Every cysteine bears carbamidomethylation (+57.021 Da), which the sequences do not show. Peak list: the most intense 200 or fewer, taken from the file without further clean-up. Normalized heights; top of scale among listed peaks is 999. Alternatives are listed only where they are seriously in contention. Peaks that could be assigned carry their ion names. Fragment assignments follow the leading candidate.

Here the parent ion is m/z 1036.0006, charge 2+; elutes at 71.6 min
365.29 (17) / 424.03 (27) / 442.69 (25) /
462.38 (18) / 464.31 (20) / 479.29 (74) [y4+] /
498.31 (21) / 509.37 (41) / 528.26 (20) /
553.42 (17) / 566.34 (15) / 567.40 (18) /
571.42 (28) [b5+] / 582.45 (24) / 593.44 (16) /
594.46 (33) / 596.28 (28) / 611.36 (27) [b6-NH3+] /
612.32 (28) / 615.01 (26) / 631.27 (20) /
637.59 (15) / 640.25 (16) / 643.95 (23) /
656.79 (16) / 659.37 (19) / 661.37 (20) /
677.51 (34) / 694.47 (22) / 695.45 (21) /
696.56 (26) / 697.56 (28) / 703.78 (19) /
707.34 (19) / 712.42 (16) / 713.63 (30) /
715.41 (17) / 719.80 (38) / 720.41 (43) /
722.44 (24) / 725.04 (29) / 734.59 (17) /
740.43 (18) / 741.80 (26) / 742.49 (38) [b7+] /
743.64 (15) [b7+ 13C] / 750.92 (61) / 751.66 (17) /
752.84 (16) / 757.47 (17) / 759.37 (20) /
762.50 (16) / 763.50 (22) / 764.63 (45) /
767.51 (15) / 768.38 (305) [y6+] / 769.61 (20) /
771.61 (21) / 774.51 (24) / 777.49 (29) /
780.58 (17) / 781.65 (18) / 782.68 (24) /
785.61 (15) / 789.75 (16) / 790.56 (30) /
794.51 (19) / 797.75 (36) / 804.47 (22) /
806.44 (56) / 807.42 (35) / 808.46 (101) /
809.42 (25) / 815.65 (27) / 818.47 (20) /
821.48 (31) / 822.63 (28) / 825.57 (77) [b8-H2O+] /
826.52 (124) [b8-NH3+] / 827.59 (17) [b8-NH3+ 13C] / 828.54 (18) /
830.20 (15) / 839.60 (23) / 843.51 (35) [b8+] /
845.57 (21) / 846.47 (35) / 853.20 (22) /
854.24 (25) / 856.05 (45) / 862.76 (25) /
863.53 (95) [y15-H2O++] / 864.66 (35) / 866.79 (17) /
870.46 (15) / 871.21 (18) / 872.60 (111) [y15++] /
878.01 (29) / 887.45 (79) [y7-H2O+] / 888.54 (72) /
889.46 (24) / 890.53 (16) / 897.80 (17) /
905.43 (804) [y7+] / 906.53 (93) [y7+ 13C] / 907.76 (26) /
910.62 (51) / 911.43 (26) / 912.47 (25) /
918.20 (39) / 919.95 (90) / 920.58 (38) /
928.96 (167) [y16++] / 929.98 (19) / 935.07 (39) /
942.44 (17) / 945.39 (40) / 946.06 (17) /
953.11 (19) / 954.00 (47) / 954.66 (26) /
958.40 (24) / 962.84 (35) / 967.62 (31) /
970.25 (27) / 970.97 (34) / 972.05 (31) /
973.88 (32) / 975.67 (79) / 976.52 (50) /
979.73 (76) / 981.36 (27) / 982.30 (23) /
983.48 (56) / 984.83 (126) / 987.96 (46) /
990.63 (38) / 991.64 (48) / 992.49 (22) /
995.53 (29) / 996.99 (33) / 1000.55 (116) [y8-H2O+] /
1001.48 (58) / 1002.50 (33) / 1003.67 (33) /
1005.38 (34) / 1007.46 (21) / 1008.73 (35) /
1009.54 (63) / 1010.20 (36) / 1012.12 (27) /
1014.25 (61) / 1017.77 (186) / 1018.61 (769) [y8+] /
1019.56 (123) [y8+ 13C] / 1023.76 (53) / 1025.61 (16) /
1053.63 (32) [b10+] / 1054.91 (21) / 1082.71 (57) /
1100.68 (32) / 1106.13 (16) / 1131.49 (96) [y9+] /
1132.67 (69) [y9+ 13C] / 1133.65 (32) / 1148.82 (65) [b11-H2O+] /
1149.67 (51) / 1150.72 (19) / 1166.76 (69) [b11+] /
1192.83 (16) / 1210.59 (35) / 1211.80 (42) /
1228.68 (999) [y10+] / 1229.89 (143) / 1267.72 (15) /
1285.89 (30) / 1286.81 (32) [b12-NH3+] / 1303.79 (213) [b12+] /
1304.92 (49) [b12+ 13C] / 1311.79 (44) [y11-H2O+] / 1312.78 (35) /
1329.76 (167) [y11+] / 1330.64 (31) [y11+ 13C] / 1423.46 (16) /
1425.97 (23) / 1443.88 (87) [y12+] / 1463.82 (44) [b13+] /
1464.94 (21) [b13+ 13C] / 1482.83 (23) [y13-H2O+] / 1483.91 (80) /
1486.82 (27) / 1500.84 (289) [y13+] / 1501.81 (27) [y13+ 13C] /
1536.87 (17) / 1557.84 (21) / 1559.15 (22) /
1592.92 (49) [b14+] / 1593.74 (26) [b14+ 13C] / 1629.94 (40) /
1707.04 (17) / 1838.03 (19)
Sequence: LTLNEGNTPLIHCENMSK 0.99
Mass error: -0.4 ppm; Explained intensity: 52%; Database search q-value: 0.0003; From protein: Threonine synthase (thrC, A0A0H3KG89); Taxon: Staphylococcus aureus; Measured neutral mass: 2069.987 Da; Residues the ladder does not order: L1-T2, N4-E5, N15-K18

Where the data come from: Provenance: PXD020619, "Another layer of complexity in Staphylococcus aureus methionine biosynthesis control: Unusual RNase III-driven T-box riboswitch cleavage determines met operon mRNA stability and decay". In terms of species, the sample is from Staphylococcus aureus subsp. aureus str. Newman. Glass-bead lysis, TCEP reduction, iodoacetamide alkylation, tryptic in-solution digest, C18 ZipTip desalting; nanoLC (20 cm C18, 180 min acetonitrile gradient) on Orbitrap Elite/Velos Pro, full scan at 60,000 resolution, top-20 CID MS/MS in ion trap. Peptides were generated by digestion with trypsin. The technique used to fragment the peptides was CID. The fragment scans are low resolution (about ±0.5 m/z).